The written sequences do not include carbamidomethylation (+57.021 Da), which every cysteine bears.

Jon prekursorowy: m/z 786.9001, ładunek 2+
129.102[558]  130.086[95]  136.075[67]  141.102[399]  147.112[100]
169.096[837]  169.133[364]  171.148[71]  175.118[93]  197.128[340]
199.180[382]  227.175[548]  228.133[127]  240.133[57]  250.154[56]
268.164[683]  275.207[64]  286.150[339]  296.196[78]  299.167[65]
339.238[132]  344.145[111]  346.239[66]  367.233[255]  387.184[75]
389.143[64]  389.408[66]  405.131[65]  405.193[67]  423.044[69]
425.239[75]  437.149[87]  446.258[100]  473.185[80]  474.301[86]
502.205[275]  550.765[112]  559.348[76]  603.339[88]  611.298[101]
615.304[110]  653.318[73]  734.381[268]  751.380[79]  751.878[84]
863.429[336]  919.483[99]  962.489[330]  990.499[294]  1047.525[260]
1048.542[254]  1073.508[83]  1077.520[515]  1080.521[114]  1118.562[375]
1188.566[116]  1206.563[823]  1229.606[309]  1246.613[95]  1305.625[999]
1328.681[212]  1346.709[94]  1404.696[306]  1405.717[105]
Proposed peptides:
1. APVVEDVEMEQAKK, very strong
Modifications: none
Mass error: -0.5 ppm
Cleavages seen: 13 of 13
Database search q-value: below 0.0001
Peaks accounted for:
y1: 147.11
y2: 275.21
y3: 346.24
y4: 474.30
y5: 603.34
y6: 734.38
y7: 863.43
y8: 962.49
y9: 1077.52
y10: 1206.56
y11: 1305.63
y11(2+): 653.32
y12: 1404.70
y13(2+): 751.38
b2: 169.10
b3: 268.16
b4: 367.23
b6: 611.30
y1-H2O: 129.10
y1-NH3: 130.09
b3-H2O: 250.15
a2: 141.10
a4: 339.24
PV-CO internal: 169.13
PV internal: 197.13
PVV internal: 296.20
VED internal: 344.15
PVVE internal: 425.24
EDVE internal: 473.19
y13(2+)+i: 751.88

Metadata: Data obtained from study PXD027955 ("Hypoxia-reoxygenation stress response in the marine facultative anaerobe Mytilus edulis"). Sampled organism(s): Mytilus edulis. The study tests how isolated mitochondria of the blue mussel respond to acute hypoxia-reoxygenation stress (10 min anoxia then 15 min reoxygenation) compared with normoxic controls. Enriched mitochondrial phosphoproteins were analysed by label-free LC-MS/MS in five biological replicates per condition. Sample conditions: material: digestive gland mitochondria; extract: phosphoprotein enrichment; treatment: hypoxia-reoxygenation (10 min anoxia, 15 min reoxygenation). The digestion used trypsin. Note that the instrument was Q Exactive.